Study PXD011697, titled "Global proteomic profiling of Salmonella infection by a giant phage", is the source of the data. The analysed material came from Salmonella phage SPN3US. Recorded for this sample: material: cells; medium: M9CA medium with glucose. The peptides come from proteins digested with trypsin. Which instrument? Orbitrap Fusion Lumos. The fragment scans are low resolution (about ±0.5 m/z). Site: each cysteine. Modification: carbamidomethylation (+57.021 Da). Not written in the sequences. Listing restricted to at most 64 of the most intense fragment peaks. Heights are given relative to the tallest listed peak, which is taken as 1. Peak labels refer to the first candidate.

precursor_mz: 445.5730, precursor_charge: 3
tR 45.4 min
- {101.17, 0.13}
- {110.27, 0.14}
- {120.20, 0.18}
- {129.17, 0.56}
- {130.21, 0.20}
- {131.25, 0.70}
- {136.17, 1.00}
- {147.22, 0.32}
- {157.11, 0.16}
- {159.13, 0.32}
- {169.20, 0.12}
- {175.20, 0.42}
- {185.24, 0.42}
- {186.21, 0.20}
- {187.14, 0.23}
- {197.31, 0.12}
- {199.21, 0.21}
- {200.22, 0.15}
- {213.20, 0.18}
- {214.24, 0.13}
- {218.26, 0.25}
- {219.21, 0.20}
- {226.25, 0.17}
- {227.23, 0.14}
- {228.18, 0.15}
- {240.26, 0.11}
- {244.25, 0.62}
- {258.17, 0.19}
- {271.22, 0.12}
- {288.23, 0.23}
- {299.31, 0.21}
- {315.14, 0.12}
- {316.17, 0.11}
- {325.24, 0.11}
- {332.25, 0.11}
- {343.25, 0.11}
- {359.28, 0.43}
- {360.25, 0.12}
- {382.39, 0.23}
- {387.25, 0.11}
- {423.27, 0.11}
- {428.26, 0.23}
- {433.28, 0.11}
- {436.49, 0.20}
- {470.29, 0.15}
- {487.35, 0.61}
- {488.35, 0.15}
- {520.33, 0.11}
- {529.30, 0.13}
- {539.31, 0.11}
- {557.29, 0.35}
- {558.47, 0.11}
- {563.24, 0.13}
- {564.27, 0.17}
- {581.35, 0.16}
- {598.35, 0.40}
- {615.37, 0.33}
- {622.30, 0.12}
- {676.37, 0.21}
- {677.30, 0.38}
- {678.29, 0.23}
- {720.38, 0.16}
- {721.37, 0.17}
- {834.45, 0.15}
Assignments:
175.20 y_1
288.23 y_2
359.28 y_3
487.35 y_4
244.25 y_4++
615.37 y_5
428.26 b_4
557.29 b_5
720.38 b_6
271.22 y_2-NH3
470.29 y_4-NH3
101.17 a_1
157.11 y_1-H2O or b_3++
136.17 imm. Y
360.25 y_3 isotope
488.35 y_4 isotope
558.47 b_5 isotope
Matches:
#1 KIADEYQQALR | 0.99
Formula: C58H95N17O19
Calculated monoisotopic mass: 1333.6990 Da
Mass error: -1.4 ppm
Matched intensity: 36%
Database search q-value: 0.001
Measured neutral mass: 1333.697 Da
Stretches of unproven order: K1-D4